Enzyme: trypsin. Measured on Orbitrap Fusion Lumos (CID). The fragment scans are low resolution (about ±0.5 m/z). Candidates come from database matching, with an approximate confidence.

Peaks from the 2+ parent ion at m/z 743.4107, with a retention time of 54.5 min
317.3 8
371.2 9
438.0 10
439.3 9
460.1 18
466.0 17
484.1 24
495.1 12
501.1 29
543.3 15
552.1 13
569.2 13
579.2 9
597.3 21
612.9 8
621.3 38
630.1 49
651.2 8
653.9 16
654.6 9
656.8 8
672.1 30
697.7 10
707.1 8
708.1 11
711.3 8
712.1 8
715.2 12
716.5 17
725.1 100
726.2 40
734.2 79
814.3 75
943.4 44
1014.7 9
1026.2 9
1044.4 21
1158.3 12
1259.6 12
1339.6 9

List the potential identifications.
ILTNTEAPSVAELK (firm, 99%)

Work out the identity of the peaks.
y(3)-H2O	371.2
y(4)	460.1
b(5)	543.3
y(12)-H2O(2+)	621.3
y(12)(2+)	630.1
b(6)	672.1
b(7)-H2O	725.1
b(7)-H2O iso1	726.2
parent-H2O(2+)	734.2
y(8)	814.3
y(9)	943.4
y(10)	1044.4
y(11)	1158.3
y(12)	1259.6
b(13)	1339.6

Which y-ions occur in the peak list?
y4, y8, y9, y10, y11 and y12.

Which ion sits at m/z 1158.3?
mz=1158.3; ion=y(11); description=the last 11 residues (NTEAPSVAELK), charge 1+

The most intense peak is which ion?
The peak at m/z 725.1 comes from b(7)-H2O, that is, the first 7 residues (ILTNTEA), charge 1+ after loss of water.